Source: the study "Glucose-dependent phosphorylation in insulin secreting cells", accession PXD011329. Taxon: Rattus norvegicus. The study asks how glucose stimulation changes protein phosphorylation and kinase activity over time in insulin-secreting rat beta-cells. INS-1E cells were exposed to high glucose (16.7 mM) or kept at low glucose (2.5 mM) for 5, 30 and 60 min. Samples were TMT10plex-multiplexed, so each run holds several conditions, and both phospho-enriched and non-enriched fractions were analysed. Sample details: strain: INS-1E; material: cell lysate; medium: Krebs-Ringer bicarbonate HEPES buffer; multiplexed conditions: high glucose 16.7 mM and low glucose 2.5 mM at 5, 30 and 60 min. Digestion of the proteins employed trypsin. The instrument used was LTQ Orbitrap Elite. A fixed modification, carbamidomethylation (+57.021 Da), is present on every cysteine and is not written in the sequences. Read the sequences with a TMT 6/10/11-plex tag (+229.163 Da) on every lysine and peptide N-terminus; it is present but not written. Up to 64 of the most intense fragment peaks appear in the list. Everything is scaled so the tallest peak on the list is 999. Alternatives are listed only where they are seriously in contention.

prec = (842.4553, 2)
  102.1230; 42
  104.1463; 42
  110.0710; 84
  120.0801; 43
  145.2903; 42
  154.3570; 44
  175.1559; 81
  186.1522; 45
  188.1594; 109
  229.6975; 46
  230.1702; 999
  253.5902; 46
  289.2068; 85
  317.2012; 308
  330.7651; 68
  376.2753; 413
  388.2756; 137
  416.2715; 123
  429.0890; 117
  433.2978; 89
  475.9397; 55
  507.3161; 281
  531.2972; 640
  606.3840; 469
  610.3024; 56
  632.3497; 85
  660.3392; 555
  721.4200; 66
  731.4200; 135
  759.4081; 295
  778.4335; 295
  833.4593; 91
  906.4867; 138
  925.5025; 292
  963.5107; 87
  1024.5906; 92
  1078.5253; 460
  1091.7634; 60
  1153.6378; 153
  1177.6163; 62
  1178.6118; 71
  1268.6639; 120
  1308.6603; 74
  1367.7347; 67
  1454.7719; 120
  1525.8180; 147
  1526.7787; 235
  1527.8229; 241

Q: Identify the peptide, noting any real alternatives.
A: SVDEVFGDVMK
Chance of being right: 0.99
Not ruled out: none found

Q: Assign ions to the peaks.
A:
ion	m/z
y1 +K	376.28
y2 +M	507.32
y3 +V	606.38
y4 +D	721.42
y5 +G	778.43
y6 +F	925.50
b1 +S	317.20
b2 +V	416.27
b3 +D	531.30
b4 +E	660.34
b5 +V	759.41
b6 +F	906.49
b7 +G	963.51
b8 +D	1078.53
a1	289.21
a2	388.28
a4	632.35
parent-H2O++	833.46
imm(F)	120.08
whole tag	230.17